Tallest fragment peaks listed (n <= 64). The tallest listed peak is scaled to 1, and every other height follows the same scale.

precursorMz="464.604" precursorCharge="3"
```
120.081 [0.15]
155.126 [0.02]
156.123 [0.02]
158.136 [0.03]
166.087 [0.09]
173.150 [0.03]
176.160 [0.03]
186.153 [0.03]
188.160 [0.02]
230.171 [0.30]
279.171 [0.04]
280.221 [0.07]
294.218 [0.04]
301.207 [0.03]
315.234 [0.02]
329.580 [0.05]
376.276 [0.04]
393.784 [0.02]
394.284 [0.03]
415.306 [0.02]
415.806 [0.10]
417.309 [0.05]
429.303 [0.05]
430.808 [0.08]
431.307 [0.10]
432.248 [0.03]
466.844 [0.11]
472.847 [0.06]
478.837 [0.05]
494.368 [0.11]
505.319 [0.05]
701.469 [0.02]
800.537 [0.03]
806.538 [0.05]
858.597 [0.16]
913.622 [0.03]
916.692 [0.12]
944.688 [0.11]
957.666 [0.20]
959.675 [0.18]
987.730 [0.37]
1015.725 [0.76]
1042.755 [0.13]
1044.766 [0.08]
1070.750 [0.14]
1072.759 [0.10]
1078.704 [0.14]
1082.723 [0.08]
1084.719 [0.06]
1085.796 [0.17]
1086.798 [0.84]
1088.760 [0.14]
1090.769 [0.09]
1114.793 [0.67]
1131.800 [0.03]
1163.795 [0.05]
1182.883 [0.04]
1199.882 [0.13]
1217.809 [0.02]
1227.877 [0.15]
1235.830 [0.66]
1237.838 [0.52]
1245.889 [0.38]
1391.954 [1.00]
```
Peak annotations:
230.17 → cleaved tag
301.21 → b1
376.28 → y1
432.25 → b2
505.32 → y2
Peptide: [TMT6plex]-AMLNEVEK[TMT6plex]
Probability correct: 90%
Modifications: a TMT 6/10/11-plex tag on the N-terminus and a TMT 6/10/11-plex tag on K8
Formula: C55[13C]8H108N12[15N]2O18S
Calculated monoisotopic mass: 1390.7896 Da
Taxon: Homo sapiens
Observed mass: 1390.790 Da
Order not fixed by the main ion series: L3-V6

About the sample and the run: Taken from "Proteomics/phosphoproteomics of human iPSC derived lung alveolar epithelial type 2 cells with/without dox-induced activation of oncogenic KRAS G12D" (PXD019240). The sample derives from Homo sapiens. Sample details: strain: iPSC line with NKX2-1 GFP and SFTPC tdTomato reporters; material: iPSC-derived alveolar epithelial type 2 cells; genotype: doxycycline-inducible KRAS G12D in AAVS1; extract: whole proteome; tmt mix: doxycycline vs vehicle. The protease here was trypsin. The measurements were made on Q Exactive HF-X. The peak lists were processed by MaxQuant, which moves fragments of known charge to their 1+ m/z.